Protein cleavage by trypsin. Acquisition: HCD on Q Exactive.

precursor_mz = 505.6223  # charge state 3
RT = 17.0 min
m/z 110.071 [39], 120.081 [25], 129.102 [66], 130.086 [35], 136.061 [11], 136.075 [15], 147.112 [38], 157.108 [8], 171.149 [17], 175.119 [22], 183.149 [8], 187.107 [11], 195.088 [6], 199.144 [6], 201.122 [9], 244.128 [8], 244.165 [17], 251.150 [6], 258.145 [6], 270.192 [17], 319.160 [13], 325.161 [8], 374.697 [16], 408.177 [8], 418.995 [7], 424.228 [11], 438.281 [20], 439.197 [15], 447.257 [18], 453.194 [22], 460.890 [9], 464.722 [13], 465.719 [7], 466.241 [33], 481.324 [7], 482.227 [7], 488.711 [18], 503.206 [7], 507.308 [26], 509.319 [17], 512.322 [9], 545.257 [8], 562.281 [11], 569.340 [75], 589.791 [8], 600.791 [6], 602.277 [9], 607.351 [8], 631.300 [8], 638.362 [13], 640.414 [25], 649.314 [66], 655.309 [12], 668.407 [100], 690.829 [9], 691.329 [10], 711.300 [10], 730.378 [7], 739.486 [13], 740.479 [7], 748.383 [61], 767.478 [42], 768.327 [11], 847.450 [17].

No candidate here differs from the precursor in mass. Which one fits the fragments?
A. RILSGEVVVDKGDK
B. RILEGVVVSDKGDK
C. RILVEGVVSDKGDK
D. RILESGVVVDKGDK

B; RILEGVVVSDKGDK.

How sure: 99%
What each peak is:
129.10	y1-18
130.09	y1-17
147.11	y1
171.15	internal VV-28
187.11	internal VS
199.14	internal VV
244.13	y2-18
270.19	b2
319.16	y3
325.16	y6^2
374.70	y7^2
424.23	y8^2
447.26	y4
512.32	b4
545.26	y5-17
562.28	y5
569.34	b5
631.30	y6-18
640.41	a6
649.31	y6
668.41	b6
730.38	y7-18
739.49	a7
748.38	y7
767.48	b7
847.45	y8